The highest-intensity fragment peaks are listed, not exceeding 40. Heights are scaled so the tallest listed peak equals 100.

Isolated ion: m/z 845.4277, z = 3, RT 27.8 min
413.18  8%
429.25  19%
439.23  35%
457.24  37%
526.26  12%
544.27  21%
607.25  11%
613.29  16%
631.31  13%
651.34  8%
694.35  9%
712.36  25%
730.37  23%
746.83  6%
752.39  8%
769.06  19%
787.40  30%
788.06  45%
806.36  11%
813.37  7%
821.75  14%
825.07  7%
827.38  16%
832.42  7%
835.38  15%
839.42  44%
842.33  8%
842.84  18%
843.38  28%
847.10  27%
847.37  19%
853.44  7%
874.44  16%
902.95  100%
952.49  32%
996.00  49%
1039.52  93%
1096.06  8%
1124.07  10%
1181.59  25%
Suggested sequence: ATGGGLSSVGGGSSTIKYTTTSSSSRK
Assignment confidence: highly likely
Modified residues: none
Error: -0.3 ppm
Cleavages seen: 12 of 26
Source protein: Keratin, type II cytoskeletal 6B (KRT6B, P04259)
Protein positions: 534-560
Organism: Homo sapiens
Precursor neutral mass: 2533.261 Da
Labelled peaks: y6 (651.34), y7 (752.39), y8 (853.44), y17^2+ (874.44), y18^2+ (902.95), y19^2+ (952.49), y20^2+ (996.00), y21^2+ (1039.52), y22^2+ (1096.06), y24^3+ (769.06), y25^2+ (1181.59), y25^3+ (788.06), y26^3+ (821.75), b6 (457.24), b7 (544.27), b8 (631.31), b9 (730.37), b10 (787.40), b6-18 (439.23), b7-18 (526.26), b8-18 (613.29), b9-18 (712.36), b19-18^2+ (832.42), a6 (429.25), precursor-18^3+ (839.42)

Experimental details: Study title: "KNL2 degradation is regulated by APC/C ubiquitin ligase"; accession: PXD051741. Species of origin: Arabidopsis thaliana. Sample details: extract: IgG bead affinity purification, in-gel tryptic digest. The peptides come from proteins digested with trypsin. The mass spectrometer was maXis.